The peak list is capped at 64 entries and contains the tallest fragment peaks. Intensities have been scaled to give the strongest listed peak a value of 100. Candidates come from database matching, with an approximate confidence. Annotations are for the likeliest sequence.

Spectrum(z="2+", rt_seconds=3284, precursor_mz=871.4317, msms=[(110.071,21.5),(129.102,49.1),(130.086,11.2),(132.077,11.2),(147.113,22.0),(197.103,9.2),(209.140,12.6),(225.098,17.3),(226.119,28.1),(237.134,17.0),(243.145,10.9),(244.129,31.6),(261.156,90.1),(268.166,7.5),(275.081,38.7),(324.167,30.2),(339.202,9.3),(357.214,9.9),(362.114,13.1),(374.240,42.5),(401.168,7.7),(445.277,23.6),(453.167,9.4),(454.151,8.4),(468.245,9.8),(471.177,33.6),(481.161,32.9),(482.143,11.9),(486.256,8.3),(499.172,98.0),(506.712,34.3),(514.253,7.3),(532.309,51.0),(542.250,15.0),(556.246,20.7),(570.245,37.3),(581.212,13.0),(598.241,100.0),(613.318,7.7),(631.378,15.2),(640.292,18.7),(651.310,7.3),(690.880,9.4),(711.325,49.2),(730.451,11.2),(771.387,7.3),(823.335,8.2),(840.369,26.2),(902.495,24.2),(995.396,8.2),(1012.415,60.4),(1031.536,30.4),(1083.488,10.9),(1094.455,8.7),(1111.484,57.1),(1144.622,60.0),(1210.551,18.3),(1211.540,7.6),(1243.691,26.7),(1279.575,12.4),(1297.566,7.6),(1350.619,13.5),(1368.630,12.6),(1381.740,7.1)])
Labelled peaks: 147.11 [y1 +K]; 261.16 [y2 +N]; 374.24 [y3 +L]; 445.28 [y4 +A]; 532.31 [y5 +S]; 631.38 [y6 +V]; 730.45 [y7 +V]; 902.50 [y9 +GD]; 1031.54 [y10 +E]; 1144.62 [y11 +I]; 1243.69 [y12 +V]; 690.88 [y13²⁺ +H]; 275.08 [b2 +NC(cam)]; 362.11 [b3 +S]; 499.17 [b4 +H]; 598.24 [b5 +V]; 711.33 [b6 +I]; 840.37 [b7 +E]; 1012.42 [b9 +GD]; 506.71 [b9²⁺]; 1111.48 [b10 +V]; 556.25 [b10²⁺]; 1210.55 [b11 +V]; 1368.63 [b13 +SA]; 129.10 [y1-H2O]; 130.09 [y1-NH3]; 243.15 [y2-H2O]; 244.13 [y2-NH3]; 357.21 [y3-NH3]; 481.16 [b4-H2O]; 482.14 [b4-NH3]; 581.21 [b5-NH3]; 823.34 [b7-NH3]; 995.40 [b9-NH3]; 1094.46 [b10-NH3]; 1279.58 [b12-H2O]; 640.29 [b12-H2O²⁺]; 1350.62 [b13-H2O]; 471.18 [a4]; 570.25 [a5]; 1083.49 [a10]; 197.10 [internal SH-CO]; 209.14 [internal HV-CO]; 225.10 [internal SH]; 237.13 [internal HV]; 324.17 [internal SHV]; 401.17 [internal EGDV]; 110.07 [Imm-H]
Suggested sequence: NC(cam)SHVIEGDVVSALNK - confident, 99%
Elemental formula: C72H120N22O26S
Monoisotopic mass: 1740.8465 Da
Mass error: +1.4 ppm
Intensity explained: 90%
Protein match: LIM and senescent cell antigen-like-containing domain protein 2 (LIMS2, Q7Z4I7)
Protein positions: 259-274
Organism: Homo sapiens
Stretches of unproven order: N1-C2, G8-D9

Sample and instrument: The sample material stems from Homo sapiens. Sample details: clinical group: histologically normal; time: adult; material: urinary bladder; extract: basic reversed-phase peptide fractionation; method: basic reversed-phase fractionation, LTQ Orbitrap Elite; fraction: 06. Spectra were acquired by HCD fragmentation.